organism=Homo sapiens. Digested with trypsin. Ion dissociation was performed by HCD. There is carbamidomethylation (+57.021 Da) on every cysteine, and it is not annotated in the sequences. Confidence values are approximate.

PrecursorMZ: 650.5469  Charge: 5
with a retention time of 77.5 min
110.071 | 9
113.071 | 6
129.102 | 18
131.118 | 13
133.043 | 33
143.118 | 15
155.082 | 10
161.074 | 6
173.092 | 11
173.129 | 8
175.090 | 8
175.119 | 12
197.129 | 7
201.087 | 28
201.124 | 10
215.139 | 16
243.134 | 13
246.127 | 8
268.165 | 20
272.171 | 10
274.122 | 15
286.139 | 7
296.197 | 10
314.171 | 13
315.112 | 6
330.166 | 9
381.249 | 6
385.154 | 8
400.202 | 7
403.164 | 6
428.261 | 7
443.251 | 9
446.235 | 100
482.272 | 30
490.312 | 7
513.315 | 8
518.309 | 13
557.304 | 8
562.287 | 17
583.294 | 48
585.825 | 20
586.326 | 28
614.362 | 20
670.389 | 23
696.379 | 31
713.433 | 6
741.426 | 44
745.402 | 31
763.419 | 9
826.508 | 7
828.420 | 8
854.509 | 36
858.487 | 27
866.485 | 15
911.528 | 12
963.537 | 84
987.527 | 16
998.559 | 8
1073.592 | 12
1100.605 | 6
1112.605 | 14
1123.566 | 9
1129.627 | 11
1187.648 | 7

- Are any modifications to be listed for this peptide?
  The answer is no.

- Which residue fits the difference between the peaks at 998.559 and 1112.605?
  The match is asparagine (N): gap 114.046, residue mass 114.043.

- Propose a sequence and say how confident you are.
  ASLRELALGSNKLGDVGMAELCPGLLHPSSR
Posterior probability: 99%
Competing matches: none

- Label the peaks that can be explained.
  175.119 (y1), 446.235 (y4), 583.294 (y5), 696.379 (y6), 866.485 (y8), 963.537 (y9), 482.272 (y9(2+)), 1123.566 (y10), 562.287 (y10(2+)), 428.261 (b4), 557.304 (b5), 670.389 (b6), 741.426 (b7), 854.509 (b8), 911.528 (b9), 998.559 (b10), 1112.605 (b11), 763.419 (b15(2+)), 713.433 (a7), 826.508 (a8), 155.082 (int PG), 173.092 (int AE-CO), 173.129 (int SL-CO), 201.087 (int AE), 201.124 (int SL), 215.139 (int EL-CO), 243.134 (int EL), 246.127 (int LC-CO), 268.165 (int PGL), 274.122 (int LC), 286.139 (int LGD), 314.171 (int ELA), 315.112 (int CPG), 381.249 (int PGLL), 385.154 (int ELC-H2O), 403.164 (int ELC), 518.309 (int PGLLH), 110.071 (H immonium), 133.043 (C(cam) immonium)